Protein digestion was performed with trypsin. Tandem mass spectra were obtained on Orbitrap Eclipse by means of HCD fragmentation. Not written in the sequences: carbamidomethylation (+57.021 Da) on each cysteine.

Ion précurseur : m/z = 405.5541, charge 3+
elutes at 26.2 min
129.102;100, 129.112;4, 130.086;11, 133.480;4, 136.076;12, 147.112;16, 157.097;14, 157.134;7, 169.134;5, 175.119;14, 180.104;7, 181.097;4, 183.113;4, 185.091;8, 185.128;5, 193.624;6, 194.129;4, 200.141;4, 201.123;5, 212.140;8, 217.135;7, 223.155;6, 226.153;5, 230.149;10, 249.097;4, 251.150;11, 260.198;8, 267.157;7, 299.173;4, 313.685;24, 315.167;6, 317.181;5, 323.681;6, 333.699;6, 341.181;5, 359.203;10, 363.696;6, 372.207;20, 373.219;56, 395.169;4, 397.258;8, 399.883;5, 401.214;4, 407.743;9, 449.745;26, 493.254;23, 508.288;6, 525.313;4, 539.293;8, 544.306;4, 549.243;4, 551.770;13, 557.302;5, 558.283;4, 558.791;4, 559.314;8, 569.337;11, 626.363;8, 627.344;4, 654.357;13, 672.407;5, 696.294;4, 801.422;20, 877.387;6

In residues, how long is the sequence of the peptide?
10 residues.

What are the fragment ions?
y1 147.112, y2 260.198, y3 397.258, y4 525.313, y5 654.357, y6 801.422, y6^2+ 401.214, y7^2+ 449.745, y8^2+ 493.254, y9^2+ 557.302, b2 230.149, b3 317.181, y1-H2O 129.102, y1-NH3 130.086, y4-NH3 508.288, b2-H2O 212.140, b3-H2O 299.173, parent-NH3^3+ 399.883, int EQH 395.169

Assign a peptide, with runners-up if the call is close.
#1 TKSPFEQHIK 0.99

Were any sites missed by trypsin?
1 skipped, after K2.

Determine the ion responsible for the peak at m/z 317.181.
Identity of m/z 317.181: b3 - the first 3 residues (TKS), charge 1+.

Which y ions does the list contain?
y1, y2, y3, y4, y5, y6, y7, y8 and y9.